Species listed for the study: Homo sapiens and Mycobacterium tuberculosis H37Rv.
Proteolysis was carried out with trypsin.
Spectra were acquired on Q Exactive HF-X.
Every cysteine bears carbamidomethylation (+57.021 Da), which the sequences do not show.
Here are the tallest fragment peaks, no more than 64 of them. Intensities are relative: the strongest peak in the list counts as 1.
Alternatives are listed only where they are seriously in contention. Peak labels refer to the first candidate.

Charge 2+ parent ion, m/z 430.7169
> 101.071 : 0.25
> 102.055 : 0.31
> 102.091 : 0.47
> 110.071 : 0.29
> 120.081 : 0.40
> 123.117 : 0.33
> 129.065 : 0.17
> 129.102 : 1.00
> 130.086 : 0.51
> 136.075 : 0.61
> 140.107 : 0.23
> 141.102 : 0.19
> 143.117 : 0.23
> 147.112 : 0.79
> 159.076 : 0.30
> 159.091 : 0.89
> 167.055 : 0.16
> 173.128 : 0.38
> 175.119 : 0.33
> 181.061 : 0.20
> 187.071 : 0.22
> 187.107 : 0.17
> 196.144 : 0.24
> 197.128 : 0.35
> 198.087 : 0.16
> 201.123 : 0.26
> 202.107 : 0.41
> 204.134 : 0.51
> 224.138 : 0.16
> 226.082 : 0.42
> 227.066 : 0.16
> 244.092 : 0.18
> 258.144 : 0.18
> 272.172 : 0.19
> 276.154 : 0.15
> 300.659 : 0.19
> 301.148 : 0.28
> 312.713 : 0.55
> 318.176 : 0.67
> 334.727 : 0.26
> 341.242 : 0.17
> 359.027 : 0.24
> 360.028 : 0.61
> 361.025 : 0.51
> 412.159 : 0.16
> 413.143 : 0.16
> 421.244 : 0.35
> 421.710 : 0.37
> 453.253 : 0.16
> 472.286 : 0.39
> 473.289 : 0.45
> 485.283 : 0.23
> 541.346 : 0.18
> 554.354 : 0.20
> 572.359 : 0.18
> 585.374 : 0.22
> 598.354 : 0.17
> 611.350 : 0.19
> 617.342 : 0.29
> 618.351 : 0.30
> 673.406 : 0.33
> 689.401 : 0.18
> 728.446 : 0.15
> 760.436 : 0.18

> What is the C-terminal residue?
Lysine, K.

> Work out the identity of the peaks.
147.112 y_1, 204.134 y_2, 318.176 y_3, 617.342 y_5, 244.092 b_2, 129.102 y_1-H2O, 130.086 y_1-NH3, 187.107 y_2-NH3, 301.148 y_3-NH3, 300.659 y_5-NH3++, 226.082 b_2-H2O, 227.066 b_2-NH3, 412.159 b_3-H2O, 413.143 b_3-NH3, 101.071 a_1, 421.710 parent-H2O++, 159.091 imm(W)

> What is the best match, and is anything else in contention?
1) QDWLNGK | 95%

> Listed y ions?
y1, y2, y3 and y5.

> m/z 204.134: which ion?
The peak at m/z 204.134 is the ion y_2, which here means the last 2 residues (GK), charge 1+.